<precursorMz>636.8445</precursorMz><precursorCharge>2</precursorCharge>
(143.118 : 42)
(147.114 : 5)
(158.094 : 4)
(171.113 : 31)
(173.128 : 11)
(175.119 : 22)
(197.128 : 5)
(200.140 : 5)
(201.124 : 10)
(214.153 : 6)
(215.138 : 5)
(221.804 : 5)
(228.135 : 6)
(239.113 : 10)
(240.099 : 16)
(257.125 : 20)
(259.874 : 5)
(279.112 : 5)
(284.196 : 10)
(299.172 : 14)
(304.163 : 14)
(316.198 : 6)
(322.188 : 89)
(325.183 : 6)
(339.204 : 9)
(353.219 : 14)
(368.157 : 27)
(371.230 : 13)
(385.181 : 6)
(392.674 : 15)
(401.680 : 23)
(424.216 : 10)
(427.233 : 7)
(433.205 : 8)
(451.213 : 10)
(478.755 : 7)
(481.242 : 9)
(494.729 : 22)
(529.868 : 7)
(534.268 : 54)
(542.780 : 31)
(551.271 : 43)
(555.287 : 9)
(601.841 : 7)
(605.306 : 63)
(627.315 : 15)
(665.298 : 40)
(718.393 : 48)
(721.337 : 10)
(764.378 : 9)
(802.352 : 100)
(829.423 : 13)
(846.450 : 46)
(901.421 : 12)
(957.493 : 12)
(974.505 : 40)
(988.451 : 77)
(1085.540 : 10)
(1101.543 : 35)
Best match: AVQQQLAPDFR
Conf.: 0.90
PTMs: none
Formula: C56H89N17O17
Calculated monoisotopic mass: 1271.6622 Da
Error: +9.6 ppm
Explained intensity: 47%
Bond coverage: 8 of 10
From protein: Protein XAP5 CIRCADIAN TIMEKEEPER (XCT, Q8H110)
Location: 225-235
Organism: Arabidopsis thaliana
Observed mass: 1271.674 Da
Assignments: 143.118 a2, 158.094 y1-NH3, 171.113 b2, 175.119 y1, 200.140 int VQ-CO, 228.135 int VQ, 257.125 int QQ, 299.172 b3, 322.188 y2, 385.181 int QQQ, 427.233 b4, 478.755 y8-H2O++, 534.268 y4, 542.780 y9-H2O++, 555.287 b5, 605.306 y5, 718.393 y6, 829.423 y7-NH3, 846.450 y7, 974.505 y8, 1085.540 y9-NH3
Apparently also in the isolation window: GLLSVHTMEER/2 at m/z 636.32, with 284.196 b3, 304.163 y2, 371.230 b4, 433.205 y3, 665.298 y5, 802.352 y6, 901.421 y7, 988.451 y8, 1101.543 y9

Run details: Source organism: Arabidopsis thaliana. The protease here was trypsin.